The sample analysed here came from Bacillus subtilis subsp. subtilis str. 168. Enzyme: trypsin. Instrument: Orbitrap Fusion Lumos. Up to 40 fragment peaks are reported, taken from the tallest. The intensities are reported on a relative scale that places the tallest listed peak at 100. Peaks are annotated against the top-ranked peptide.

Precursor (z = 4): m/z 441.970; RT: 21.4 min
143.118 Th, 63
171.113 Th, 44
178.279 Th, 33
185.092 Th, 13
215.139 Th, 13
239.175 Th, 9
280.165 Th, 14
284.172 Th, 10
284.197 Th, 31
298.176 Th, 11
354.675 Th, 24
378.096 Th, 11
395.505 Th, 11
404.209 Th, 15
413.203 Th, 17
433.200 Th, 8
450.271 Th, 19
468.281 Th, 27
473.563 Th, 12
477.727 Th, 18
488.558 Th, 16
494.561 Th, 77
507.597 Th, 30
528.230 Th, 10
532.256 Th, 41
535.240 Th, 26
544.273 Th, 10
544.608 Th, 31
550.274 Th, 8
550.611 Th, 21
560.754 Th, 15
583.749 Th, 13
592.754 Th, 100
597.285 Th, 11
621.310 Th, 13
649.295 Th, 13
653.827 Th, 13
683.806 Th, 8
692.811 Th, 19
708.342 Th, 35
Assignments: {"284.172": "y2 +HK", "550.274": "y4 +EH", "621.310": "y5 +A", "708.342": "y6 +S", "354.675": "y6++", "404.209": "y7++ +V", "477.727": "y8++ +M(ox)", "535.240": "y9++ +D", "592.754": "y10++ +D", "395.505": "y10+++", "649.295": "y11++ +L", "433.200": "y11+++", "692.811": "y12++ +S", "494.561": "y13+++ +P", "532.256": "y14+++ +L", "171.113": "b2 +AV", "284.197": "b3 +L", "468.281": "b5 +PS", "560.754": "y10-CH4SO++", "583.749": "y10-H2O++", "683.806": "y12-H2O++", "450.271": "b5-H2O", "143.118": "a2", "185.092": "int PS", "280.165": "int LPS-H2O", "298.176": "int LPS", "378.096": "int DDM(ox)", "413.203": "int PSLD", "528.230": "int PSLDD"}
Shortlist:
- AVLPSLDDM(ox)VSAEHHK: 99%
Modifications: oxidation on M9
Elemental formula: C75H121N21O26S
Bonds covered: 12 of 15
From protein: Protein YloV (yloV, O34751)
Taxon: Bacillus subtilis
Neutral mass: 1763.851 Da